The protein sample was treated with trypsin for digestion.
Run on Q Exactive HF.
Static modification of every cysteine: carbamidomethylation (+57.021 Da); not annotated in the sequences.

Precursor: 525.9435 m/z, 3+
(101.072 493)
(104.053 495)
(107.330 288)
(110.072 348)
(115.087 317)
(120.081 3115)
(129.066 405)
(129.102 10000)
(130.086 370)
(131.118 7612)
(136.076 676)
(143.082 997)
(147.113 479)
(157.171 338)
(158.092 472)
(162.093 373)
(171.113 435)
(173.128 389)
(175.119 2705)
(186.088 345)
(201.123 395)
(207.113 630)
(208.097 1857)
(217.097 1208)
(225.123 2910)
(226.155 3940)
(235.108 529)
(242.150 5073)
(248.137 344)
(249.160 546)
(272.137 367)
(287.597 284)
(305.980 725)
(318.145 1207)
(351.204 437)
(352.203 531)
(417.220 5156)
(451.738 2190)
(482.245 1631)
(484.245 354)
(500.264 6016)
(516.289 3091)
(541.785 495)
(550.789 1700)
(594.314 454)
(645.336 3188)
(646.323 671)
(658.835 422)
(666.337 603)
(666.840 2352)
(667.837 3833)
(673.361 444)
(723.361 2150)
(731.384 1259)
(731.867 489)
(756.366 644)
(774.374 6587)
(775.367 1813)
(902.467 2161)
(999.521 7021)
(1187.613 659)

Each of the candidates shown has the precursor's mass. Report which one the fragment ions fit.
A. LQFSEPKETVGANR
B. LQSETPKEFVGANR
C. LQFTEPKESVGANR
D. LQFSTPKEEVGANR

Chosen: D (LQFSTPKEEVGANR).

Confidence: 0.99
Peak assignments:
y1	175.119
y4	417.220
y5	516.289
y6	645.336
y7	774.374
y8	902.467
y8(2+)	451.738
y9	999.521
y9(2+)	500.264
y10(2+)	550.789
y11	1187.613
y12(2+)	667.837
y13(2+)	731.867
b2	242.150
y1-NH3	158.092
y2-NH3	272.137
y7-H2O	756.366
y10-H2O(2+)	541.785
y12-H2O(2+)	658.835
y13-NH3(2+)	723.361
b2-NH3	225.123
int GA	129.066
int AN	186.088
int FS-CO	207.113
int FS-H2O	217.097
int PK	226.155
int FS	235.108
Q immonium	101.072
F immonium	120.081